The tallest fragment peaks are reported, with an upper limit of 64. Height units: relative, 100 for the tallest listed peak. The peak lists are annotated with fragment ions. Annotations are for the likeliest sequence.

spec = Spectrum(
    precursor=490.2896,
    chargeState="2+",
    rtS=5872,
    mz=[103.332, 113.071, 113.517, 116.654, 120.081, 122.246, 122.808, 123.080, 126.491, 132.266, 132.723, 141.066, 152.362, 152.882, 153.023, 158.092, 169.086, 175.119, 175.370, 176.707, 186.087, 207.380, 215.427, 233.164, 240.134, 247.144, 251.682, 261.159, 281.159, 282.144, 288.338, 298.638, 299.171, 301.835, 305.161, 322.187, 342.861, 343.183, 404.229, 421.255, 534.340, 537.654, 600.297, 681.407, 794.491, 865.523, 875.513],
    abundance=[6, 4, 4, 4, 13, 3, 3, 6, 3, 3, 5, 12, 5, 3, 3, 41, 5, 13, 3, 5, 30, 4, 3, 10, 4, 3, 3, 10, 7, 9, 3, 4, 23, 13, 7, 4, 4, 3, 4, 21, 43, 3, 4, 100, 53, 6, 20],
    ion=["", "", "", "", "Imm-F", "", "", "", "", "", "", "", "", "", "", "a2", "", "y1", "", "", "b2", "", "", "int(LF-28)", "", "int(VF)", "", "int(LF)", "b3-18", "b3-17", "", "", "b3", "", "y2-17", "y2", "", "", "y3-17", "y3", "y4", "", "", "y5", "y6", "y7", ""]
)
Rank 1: NALFIVFR [confident, 99%]
Modifications: none
Calculated mass: 978.5651 Da
Precursor mass error: -0.4 ppm
Backbone bonds with an ion: 7 of 7
Order taken from the database: none

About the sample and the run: Origin (species): Stylophora pistillata. Sample conditions: material: skeleton (cleaned skeletal powder); treatment: BS3 cross-linking; extract: EDTA-soluble skeletal organic matrix. Digestion enzyme: trypsin. Spectra from Q Exactive HF.